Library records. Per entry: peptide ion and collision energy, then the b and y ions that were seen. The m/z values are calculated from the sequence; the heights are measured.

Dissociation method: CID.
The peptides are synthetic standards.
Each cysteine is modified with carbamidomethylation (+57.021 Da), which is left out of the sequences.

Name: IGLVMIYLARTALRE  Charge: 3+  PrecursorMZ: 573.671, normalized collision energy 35
171.1128 1 b2
209.1264 1 y3++
244.6450 1 y4++
284.1969 10 b3
295.1689 1 y5++
304.1616 1 y2
373.2194 2 y6++
383.2653 8 b4
408.7379 7 y7++
417.2456 2 y3
465.2800 6 y8++
488.2827 2 y4
514.3058 6 b5
546.8116 14 y9++
565.8414 1 b10++
589.3304 6 y5
603.3537 24 y10++
616.3652 1 b11++
627.3898 4 b6
651.8837 1 b12++
668.8739 74 y11++
708.4258 1 b13++
718.4081 100 y12++
745.4315 1 y6
774.9501 53 y13++
786.4763 2 b14++
790.4532 2 b7
803.4609 89 y14++
816.4686 1 y7
903.5372 1 b8
929.5527 1 y8
974.5743 1 b9
1092.6160 1 y9
1130.6754 1 b10

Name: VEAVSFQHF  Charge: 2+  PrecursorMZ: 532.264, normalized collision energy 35
166.0863 25 y1
229.1183 52 b2
300.1554 39 b3
303.1452 6 y2
382.6899 1 y6++
399.2238 34 b4
418.2085 4 y7++
431.2037 7 y3
449.7245 22 b8++
482.7298 1 y8++
486.2558 14 b5
578.2722 20 y4
633.3243 3 b6
665.3042 99 y5
761.3828 3 b7
764.3726 27 y6
835.4097 100 y7
898.4418 10 b8
964.4523 4 y8

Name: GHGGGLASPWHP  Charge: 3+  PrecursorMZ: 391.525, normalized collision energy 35
116.0706 5 y1
127.0684 1 y2++
155.0689 1 b4++
183.5797 1 b5++
195.0876 11 b2
220.1080 1 y3++
240.1217 2 b6++
252.1091 1 b3
253.1295 4 y2
268.6344 71 y4++
275.6403 29 b7++
309.1306 1 b4
312.1505 50 y5++
319.1562 100 b8++
347.6690 15 y6++
366.1520 3 b5
367.6826 6 b9++
439.2088 8 y3
460.7223 3 b10++
461.2325 3 y9++
479.2361 26 b6
489.7432 1 y10++
529.2518 16 b11++
536.2616 91 y4
550.2732 37 b7
623.2936 26 y5
637.3052 24 b8
694.3307 2 y6
864.4363 1 y8

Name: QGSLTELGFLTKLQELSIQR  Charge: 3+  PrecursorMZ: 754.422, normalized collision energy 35
252.1505 1 y4++
273.1194 2 b3
303.1775 10 y2
308.6925 1 y5++
373.2138 1 y6++
386.2034 2 b4
416.2616 18 y3
437.2431 2 y7++
487.2511 2 b5
493.7851 4 y8++
503.2936 64 y4
557.8326 34 y9++
608.3564 23 y10++
616.2937 51 b6
616.3777 51 y5
638.3508 1 b12++
664.8984 27 y11++
694.8928 9 b13++
729.3777 7 b7
738.4327 25 y12++
745.4203 49 y6
758.9221 1 b14++
766.9434 100 y13++
786.3992 1 b8
823.4434 81 b15++
823.4854 81 y14++
873.4789 60 y7
879.9855 13 b16++
888.0067 70 y15++
923.5015 3 b17++
933.4677 3 b9
938.5306 73 y16++
980.0435 2 b18++
986.5629 44 y8
995.0726 25 y17++
1038.5886 42 y18++
1044.0728 4 b19++
1046.5516 4 b10
1114.6578 6 y9
1147.5994 5 b11
1215.7056 4 y10
1275.6943 1 b12
1328.7897 1 y11
1388.7784 1 b13
1475.8580 1 y12
1516.8369 1 b14
1532.8795 1 y13